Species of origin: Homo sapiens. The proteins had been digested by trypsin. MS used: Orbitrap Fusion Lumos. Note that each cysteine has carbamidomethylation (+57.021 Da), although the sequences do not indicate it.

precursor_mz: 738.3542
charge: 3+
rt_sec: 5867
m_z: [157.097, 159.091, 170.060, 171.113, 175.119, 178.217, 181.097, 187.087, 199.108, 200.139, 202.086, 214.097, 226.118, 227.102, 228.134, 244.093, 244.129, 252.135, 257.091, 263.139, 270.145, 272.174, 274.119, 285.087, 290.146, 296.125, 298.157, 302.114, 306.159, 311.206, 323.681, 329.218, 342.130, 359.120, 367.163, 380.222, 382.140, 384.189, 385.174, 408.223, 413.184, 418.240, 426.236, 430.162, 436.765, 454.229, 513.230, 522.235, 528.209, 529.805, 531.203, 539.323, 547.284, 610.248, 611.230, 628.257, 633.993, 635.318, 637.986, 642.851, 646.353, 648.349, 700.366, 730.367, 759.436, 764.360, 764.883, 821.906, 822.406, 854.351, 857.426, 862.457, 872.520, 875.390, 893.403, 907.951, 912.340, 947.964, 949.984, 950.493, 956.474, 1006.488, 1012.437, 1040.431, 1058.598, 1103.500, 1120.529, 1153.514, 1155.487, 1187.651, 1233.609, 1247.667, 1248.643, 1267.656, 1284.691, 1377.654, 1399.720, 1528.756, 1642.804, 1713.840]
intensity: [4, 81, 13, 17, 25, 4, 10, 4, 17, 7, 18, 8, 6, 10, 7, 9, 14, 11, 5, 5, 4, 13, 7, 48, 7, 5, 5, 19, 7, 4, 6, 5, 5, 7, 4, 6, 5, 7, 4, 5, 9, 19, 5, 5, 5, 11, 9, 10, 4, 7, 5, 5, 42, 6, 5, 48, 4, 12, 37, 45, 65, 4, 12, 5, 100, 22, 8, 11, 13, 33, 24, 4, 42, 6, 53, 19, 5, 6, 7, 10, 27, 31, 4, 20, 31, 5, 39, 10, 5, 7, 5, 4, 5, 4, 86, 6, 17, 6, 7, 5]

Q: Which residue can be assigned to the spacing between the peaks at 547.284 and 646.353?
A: Observed difference: 99.069. Matching residue: valine (V). Residue mass: 99.068.

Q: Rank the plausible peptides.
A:
1) WDPTANEDPEWILVEKDR, 99%

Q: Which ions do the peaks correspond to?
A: 159.091 Imm-W; 171.113 internal PT-CO; 175.119 y1; 181.097 internal PT-H2O; 199.108 internal PT; 227.102 internal PE; 244.093 internal NE; 244.129 internal KD; 252.135 internal PTA-H2O; 270.145 internal PTA; 274.119 a2; 290.146 y2; 302.114 b2; 323.681 y5^2; 342.130 internal EDP; 359.120 internal NED; 380.222 y6^2; 384.189 internal PTAN; 385.174 internal DPTA; 413.184 internal PEW; 418.240 y3; 436.765 y7^2; 513.230 internal PTANE; 528.209 internal DPEW; 529.805 y8^2; 547.284 y4; 628.257 internal PTANED; 637.986 y16^3; 642.851 y10^2; 646.353 y5; 700.366 y11^2; 759.436 y6; 764.883 y12^2; 821.906 y13^2; 822.406 y13^2 isotope; 857.426 y14^2; 872.520 y7; 907.951 y15^2; 912.340 b8-NH3; 947.964 y16-NH3^2; 956.474 y16^2; 1058.598 y8; 1187.651 y9; 1267.656 y10-NH3; 1284.691 y10; 1399.720 y11; 1528.756 y12; 1642.804 y13; 1713.840 y14